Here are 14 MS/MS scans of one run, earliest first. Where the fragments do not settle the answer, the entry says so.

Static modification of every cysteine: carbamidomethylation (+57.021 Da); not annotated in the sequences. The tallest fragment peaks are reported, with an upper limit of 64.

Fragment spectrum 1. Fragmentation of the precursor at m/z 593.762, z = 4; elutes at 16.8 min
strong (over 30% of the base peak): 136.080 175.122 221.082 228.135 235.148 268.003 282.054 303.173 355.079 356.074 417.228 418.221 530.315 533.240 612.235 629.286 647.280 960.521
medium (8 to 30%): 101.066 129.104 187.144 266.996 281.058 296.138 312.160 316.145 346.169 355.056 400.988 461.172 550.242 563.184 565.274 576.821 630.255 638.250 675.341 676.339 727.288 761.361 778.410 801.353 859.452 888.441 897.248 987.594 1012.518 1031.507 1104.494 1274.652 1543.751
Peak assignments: no ion series assigned
Best candidate: none found

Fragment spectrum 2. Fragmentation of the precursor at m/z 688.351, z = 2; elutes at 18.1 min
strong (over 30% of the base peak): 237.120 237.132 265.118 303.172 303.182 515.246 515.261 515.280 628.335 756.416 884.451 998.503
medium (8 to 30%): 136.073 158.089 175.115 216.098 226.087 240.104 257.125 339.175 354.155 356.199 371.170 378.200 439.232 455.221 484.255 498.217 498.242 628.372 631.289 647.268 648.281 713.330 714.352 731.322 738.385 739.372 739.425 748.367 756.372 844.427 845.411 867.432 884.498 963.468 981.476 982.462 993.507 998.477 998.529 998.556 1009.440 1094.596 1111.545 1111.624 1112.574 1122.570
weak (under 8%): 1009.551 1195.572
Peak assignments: 303.182 (y3 +AGR), 515.261 (y5 +PD), 628.335 (y6 +I), 884.451 (y8 +QQ), 998.503 (y9 +N), 265.118 (b2 +TY), 378.200 (b3 +I), 748.367 (b6 +NQQ), 738.385 (y7-H2O), 739.372 (y7-NH3), 867.432 (y8-NH3), 981.476 (y9-NH3), 731.322 (b6-NH3), 844.427 (b7-NH3), 237.120 (a2), 257.125 (int. QQ), 371.170 (int. NQQ), 484.255 (int. INQQ), 136.073 (imm Y)
Best candidate: TYINQQIPDAGR, probability 90%
PTMs: none
Bond coverage: 6 of 11

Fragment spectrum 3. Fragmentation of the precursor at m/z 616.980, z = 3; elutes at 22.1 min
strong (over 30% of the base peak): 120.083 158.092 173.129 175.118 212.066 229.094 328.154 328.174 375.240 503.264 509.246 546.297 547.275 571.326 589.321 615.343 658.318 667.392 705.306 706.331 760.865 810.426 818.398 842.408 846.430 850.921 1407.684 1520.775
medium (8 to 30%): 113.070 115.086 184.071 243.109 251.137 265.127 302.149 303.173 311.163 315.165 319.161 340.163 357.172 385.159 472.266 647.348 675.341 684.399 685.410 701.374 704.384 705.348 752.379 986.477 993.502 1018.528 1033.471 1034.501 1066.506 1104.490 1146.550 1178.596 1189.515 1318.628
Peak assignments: no ion series assigned
Best candidate: no confident match

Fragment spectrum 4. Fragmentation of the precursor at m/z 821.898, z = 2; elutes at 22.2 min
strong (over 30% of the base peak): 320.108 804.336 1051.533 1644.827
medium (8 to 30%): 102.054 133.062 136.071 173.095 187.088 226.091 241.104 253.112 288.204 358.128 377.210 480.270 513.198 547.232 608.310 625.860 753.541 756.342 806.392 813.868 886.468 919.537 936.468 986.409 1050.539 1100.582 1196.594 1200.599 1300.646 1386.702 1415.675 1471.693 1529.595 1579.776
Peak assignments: no ion series assigned
Best candidate: no confident match

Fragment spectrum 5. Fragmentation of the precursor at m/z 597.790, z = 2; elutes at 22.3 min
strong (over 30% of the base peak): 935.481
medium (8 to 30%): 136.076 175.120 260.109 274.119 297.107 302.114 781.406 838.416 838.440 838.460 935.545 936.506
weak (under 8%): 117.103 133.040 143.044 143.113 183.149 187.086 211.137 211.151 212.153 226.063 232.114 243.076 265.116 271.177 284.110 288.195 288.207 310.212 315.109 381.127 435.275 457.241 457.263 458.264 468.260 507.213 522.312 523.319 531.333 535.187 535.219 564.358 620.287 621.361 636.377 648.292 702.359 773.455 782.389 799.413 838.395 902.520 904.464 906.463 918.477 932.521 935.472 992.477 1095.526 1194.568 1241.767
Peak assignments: 175.120 (y1 +R), 288.207 (y2 +L), 564.358 (y4 +YI), 621.361 (y5 +G), 781.406 (y6 +C), 838.416 (y7 +G), 935.472 (y8 +P), 1095.526 (y9 +C), 260.109 (b2 +VC), 271.177 (y2-NH3), 232.114 (a2), 136.076 (imm Y)
Best candidate: VCPGCGYILR, probability 98%
PTMs: only the fixed ones
Bond coverage: 8 of 9

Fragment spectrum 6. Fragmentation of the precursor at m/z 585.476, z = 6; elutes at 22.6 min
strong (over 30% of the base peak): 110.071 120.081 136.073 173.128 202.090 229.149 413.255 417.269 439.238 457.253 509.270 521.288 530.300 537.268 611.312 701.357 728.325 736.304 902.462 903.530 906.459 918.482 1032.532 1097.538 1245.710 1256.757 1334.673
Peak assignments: no ion series assigned
Best candidate: not identified

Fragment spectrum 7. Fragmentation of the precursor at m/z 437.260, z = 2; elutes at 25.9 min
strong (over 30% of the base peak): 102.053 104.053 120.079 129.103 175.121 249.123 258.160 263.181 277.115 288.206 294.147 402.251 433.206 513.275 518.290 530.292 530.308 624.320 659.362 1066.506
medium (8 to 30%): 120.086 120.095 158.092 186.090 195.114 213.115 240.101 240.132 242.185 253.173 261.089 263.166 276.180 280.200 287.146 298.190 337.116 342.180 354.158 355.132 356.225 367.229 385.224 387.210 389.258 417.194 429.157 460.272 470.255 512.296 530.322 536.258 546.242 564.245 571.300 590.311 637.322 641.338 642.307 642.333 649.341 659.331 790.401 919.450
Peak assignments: no ion series assigned
Best candidate: not identified

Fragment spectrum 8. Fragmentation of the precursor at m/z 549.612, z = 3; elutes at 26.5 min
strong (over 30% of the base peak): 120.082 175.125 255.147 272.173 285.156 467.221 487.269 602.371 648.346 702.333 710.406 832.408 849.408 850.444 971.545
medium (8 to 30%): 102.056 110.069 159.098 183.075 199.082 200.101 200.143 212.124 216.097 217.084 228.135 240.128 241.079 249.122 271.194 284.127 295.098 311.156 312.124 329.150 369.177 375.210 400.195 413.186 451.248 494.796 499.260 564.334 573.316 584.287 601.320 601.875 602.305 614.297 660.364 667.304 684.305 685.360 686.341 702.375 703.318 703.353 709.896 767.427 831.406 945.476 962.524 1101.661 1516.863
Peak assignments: no ion series assigned
Best candidate: unidentified

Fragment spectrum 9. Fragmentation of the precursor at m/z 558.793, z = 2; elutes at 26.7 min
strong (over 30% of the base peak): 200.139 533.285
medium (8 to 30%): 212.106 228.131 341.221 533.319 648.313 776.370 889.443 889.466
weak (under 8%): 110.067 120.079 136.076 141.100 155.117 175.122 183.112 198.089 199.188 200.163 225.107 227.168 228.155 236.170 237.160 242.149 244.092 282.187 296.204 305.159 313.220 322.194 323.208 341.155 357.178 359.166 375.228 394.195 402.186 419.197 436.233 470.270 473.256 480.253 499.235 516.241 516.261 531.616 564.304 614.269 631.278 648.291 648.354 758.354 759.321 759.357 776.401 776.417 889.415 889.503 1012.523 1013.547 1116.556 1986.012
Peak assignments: 175.122 (y1 +R), 436.233 (y3 +NF), 533.285 (y4 +P), 648.313 (y5 +D), 776.370 (y6 +Q), 889.443 (y7 +L), 228.131 (b2 +NL), 341.221 (b3 +L), 305.159 (y2-NH3), 516.261 (y4-NH3), 631.278 (y5-NH3), 758.354 (y6-H2O), 759.357 (y6-NH3), 323.208 (b3-H2O), 200.139 (a2), 313.220 (a3), 212.106 (int. PN), 242.149 (int. LQ), 244.092 (int. QD), 357.178 (int. LQD), 120.079 (imm F)
Best candidate: NLLQDPNFR, probability 95%
PTMs: none
Bond coverage: 6 of 8

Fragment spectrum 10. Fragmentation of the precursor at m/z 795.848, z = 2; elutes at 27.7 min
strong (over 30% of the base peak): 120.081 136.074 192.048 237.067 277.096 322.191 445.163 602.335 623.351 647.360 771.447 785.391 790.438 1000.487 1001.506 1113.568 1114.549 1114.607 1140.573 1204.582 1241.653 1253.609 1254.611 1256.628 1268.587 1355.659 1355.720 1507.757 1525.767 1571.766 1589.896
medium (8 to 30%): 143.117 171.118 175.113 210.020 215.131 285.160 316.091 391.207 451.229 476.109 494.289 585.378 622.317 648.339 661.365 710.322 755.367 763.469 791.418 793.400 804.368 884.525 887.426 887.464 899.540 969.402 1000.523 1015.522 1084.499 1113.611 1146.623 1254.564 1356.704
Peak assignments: no ion series assigned
Best candidate: no peptide assigned

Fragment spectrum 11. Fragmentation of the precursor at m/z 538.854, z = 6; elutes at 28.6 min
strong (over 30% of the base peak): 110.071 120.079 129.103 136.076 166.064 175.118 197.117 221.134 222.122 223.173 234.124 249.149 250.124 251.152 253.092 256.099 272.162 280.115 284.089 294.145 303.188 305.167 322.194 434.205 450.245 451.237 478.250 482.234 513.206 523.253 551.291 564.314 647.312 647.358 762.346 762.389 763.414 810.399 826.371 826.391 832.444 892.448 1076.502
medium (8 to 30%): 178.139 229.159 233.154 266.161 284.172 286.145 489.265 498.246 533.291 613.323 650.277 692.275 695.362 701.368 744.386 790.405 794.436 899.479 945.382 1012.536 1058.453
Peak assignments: no ion series assigned
Best candidate: unidentified

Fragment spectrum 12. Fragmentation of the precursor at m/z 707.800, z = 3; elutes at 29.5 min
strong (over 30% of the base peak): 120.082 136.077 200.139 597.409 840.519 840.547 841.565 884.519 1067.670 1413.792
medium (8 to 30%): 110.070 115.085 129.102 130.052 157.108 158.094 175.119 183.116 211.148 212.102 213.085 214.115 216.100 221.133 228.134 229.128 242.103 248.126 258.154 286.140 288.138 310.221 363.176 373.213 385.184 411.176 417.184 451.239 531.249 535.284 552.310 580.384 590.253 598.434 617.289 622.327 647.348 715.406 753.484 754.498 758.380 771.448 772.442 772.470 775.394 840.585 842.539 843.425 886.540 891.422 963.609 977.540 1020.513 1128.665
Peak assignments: no ion series assigned
Best candidate: no confident match

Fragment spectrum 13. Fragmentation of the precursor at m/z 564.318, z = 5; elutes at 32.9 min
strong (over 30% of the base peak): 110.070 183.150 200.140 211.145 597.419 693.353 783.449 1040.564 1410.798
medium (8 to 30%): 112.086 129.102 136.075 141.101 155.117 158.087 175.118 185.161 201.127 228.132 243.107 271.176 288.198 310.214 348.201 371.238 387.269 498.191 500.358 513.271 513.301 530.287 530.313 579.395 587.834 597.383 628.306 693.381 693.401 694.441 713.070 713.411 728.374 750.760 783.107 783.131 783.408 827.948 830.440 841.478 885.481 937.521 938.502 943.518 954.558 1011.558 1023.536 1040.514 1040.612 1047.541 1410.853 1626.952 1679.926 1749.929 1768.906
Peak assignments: 175.118 (y1 +R), 288.198 (y2 +I), 530.313 (y4 +NQ), 693.381 (y5 +Y), 830.440 (y6 +H), 943.518 (y7 +L), 1040.564 (y8 +P), 1410.798 (y11 +LTR), 827.948 (y13 2+ +ED), 1768.906 (y14 +N), 713.070 (y17 3+ +VIR), 750.760 (y18 3+ +L), 783.107 (y19 3+ +P), 228.132 (b2 +NI), 271.176 (y2-NH3), 513.271 (y4-NH3), 1023.536 (y8-NH3), 200.140 (a2), 310.214 (int. VPL), 110.070 (imm H), 112.086 (imm R-NH3), 136.075 (imm Y)
Best candidate: NISGVPLVIRNEDLTRPLHYNQIR, probability 98%
PTMs: none
Bond coverage: 14 of 23

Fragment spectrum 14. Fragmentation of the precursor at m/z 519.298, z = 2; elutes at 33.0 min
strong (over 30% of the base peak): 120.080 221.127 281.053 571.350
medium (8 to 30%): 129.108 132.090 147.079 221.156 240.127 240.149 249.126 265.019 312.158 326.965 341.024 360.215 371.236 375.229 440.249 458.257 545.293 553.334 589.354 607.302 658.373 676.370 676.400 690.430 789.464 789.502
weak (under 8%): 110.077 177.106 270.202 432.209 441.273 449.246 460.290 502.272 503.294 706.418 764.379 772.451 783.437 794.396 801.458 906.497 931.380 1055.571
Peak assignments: no ion series assigned
Best candidate: no reliable match

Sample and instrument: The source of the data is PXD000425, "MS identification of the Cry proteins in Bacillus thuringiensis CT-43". Sample species: Bacillus thuringiensis. Sample details: strain: CT-43. Digestion: trypsin.